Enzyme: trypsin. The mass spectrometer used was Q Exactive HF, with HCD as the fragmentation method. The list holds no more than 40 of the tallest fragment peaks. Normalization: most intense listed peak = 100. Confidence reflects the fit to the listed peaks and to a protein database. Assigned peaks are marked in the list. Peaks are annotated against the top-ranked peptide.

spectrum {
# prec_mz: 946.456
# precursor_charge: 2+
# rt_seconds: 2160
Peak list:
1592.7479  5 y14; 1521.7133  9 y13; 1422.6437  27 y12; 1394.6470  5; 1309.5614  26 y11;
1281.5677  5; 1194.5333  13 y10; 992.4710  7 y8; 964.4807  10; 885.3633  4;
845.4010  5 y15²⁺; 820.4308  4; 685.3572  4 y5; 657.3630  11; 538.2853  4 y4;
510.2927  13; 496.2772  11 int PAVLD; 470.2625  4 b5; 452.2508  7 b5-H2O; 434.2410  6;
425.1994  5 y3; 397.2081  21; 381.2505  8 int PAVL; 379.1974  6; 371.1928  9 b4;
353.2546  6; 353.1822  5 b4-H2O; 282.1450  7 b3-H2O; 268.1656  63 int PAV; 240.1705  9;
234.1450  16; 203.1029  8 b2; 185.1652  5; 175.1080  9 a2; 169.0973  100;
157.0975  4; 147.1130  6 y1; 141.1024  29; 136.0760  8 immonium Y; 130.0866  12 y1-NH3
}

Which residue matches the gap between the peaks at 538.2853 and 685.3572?
Observed 147.0719, residue mass 147.0684, matched to phenylalanine (F).

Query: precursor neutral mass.
The neutral mass is 1890.897 Da, from (m/z − 1.00728) × 2.

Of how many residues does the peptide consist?
Its length is 17 residues.

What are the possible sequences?
TTPAVLDSDGSYFLYN(deam)K
P(correct): 98%